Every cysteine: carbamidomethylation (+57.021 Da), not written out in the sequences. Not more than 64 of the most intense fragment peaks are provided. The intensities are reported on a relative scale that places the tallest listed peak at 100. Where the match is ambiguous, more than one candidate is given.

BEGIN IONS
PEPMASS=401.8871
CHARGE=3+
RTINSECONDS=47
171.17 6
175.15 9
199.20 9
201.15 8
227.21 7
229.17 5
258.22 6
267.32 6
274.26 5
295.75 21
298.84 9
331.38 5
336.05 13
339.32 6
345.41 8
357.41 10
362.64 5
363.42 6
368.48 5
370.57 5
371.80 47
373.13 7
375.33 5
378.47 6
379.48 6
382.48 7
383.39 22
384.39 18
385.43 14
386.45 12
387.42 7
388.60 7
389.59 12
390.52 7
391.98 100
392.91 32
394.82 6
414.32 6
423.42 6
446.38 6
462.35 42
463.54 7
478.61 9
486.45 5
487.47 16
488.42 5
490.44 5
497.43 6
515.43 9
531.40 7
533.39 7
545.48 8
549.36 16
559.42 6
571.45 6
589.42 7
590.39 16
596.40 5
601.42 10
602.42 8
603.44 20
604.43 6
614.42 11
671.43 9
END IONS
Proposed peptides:
1. LSNVTVGAGMVR (prob. 0.99)
Modifications: none; Monoisotopic mass: 1202.6441 Da; Precursor error: -3.9 ppm; Matched intensity: 29%; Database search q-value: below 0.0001; Observed mass: 1202.639 Da; Residues the ladder does not order: L1-S2, N3-V4, G9-M10
Peak annotations:
m/z 175.15: y1+
m/z 201.15: b2+
m/z 274.26: y2+
m/z 295.75: y6++
m/z 298.84: b6-H2O++
m/z 345.41: y7++
m/z 371.80: b8++
m/z 414.32: b4+
m/z 462.35: y4+
m/z 463.54: y4+ isotope
m/z 515.43: b5+ or b11++
m/z 533.39: y5+
m/z 590.39: y6+
m/z 614.42: b6+
m/z 671.43: b7+

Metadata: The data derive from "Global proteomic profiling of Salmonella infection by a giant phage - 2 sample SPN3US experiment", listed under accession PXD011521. Enzymatic digestion was performed using trypsin. Measurements were performed with LTQ Orbitrap Velos as the instrument. Low-resolution MS/MS; allow 0.5 m/z on fragment masses.